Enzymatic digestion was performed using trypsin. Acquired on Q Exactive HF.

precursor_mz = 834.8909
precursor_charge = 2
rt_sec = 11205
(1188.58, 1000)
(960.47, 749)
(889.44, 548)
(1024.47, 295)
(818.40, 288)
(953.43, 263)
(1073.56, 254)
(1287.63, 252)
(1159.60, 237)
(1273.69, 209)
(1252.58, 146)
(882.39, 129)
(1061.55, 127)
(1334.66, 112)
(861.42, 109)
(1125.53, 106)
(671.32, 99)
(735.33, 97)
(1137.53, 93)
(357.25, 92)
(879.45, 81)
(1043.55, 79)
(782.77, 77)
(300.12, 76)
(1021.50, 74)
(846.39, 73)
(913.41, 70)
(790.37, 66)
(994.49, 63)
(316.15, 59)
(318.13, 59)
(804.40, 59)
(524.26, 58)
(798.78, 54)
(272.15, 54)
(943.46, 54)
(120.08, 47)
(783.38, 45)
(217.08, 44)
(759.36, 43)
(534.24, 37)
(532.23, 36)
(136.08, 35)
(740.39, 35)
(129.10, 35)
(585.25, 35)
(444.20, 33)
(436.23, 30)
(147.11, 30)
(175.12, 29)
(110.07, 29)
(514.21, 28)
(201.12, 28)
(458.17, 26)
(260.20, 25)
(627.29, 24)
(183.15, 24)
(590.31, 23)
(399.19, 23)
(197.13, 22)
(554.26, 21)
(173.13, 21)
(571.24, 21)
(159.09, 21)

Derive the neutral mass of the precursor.
Applying (m/z − 1.00728) × 2 yields 1667.767 Da.

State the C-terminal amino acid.
Arginine, written R.

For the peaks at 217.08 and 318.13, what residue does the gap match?
It works out to 101.05, which fits threonine (T) (residue mass 101.05).

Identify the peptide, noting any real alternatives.
SETVDLAAFFHEM[Oxidation]R (99%)

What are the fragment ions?
  1188.58 y10-CH4SO
  960.47 y8-CH4SO
  889.44 y7-CH4SO
  1024.47 y8
  818.40 y6-CH4SO
  953.43 y7
  1073.56 y9-CH4SO
  1252.58 y10
  882.39 y6
  671.32 y5-CH4SO
  735.33 y5
  300.12 b3-H2O
  316.15 internal TVD
  318.13 b3
  524.26 y4-CH4SO
  120.08 Imm-F
  217.08 b2
  532.23 b5
  175.12 y1
  110.07 Imm-H
  399.19 b4-H2O

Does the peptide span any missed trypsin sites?
No site was missed.